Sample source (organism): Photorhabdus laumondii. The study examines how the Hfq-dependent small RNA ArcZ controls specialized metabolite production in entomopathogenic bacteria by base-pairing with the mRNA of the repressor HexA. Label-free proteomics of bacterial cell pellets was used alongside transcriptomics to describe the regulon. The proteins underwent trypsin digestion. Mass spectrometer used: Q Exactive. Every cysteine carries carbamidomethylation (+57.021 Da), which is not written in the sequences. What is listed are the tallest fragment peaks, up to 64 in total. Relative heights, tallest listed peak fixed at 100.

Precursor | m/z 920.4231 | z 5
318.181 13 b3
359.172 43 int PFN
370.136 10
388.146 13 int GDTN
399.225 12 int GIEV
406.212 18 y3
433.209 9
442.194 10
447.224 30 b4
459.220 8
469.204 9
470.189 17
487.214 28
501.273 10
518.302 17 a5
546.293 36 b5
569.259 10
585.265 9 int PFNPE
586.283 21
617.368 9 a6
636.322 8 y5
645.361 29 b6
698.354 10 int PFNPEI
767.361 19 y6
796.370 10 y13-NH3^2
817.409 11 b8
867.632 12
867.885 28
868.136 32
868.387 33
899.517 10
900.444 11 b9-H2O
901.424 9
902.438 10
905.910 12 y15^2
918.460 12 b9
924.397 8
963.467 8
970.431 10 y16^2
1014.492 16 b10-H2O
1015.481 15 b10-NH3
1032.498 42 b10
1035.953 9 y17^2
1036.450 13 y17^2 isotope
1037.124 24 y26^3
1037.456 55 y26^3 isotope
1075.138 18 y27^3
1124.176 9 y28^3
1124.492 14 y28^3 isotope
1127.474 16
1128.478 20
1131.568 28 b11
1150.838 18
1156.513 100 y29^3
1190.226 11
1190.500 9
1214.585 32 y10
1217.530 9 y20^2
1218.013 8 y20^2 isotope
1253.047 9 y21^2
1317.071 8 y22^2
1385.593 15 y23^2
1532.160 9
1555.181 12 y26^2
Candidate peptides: {"FGIEVVGDTNVPFNPEIHQAMTMMESDQHEPNHVMMVMQK": "99%"}
Elemental formula: C197H305N53O62S6
Calculated monoisotopic mass: 4597.0667 Da
Precursor error: +2.7 ppm
Explained intensity: 68%
Bonds covered: 22 of 39
Taxon: Photorhabdus laumondii
Measured neutral mass: 4597.079 Da
Residues the ladder does not order: F1-I3, G7-D8, P15-I17, M21-M23, S26-E30, P31-V34, M36-V37, M38-K40